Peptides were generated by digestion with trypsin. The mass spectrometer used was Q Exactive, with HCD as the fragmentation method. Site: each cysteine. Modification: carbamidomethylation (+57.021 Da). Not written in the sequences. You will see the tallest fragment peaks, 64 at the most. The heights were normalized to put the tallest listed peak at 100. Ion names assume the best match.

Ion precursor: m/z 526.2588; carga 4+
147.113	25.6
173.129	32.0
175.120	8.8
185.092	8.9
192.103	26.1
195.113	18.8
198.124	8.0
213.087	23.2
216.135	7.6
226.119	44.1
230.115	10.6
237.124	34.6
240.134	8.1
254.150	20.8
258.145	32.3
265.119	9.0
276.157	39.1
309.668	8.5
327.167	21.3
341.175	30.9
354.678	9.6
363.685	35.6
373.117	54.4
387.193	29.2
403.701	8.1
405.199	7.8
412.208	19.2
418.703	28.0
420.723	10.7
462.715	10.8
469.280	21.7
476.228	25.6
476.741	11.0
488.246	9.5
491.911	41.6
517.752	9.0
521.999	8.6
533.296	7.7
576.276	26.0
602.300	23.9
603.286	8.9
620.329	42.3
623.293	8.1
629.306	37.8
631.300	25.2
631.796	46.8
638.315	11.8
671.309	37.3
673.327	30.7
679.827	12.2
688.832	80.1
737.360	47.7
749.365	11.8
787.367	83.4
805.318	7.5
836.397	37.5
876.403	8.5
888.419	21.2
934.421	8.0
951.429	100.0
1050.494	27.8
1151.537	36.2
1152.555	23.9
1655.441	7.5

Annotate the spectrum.
ion	m/z
y1	147.11
internal PD-CO	185.09
internal PP	195.11
internal PQ-CO	198.12
internal PD	213.09
internal SK	216.14
internal PQ	226.12
internal QT	230.12
y2-H2O	258.15
y2	276.16
internal PQT	327.17
b6-H2O^2+	354.68
b6^2+	363.69
internal PDC	373.12
y3-H2O	387.19
b7-NH3^2+	403.70
y3	405.20
b7^2+	412.21
y7^2+	418.70
b4	469.28
y13^3+	491.91
b9-H2O^2+	517.75
p-NH3^4+	522.00
y4	533.30
y10^2+	576.28
y5	620.33
b5	629.31
y11-H2O^2+	631.30
y11-NH3^2+	631.80
internal PPQTVD	638.32
y12-H2O^2+	679.83
y12^2+	688.83
y13^2+	737.36
y6	749.37
y7	836.40
y8	951.43
y9	1050.49
y10	1151.54

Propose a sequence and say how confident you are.
KKPDCPPQTVDSESKEEK, 0.99
Likely co-fragmented peptide: YTNANTPDR (2+), giving y1 175.12, b2 265.12, y4 488.25, y6 673.33, y7 787.37, y8 888.42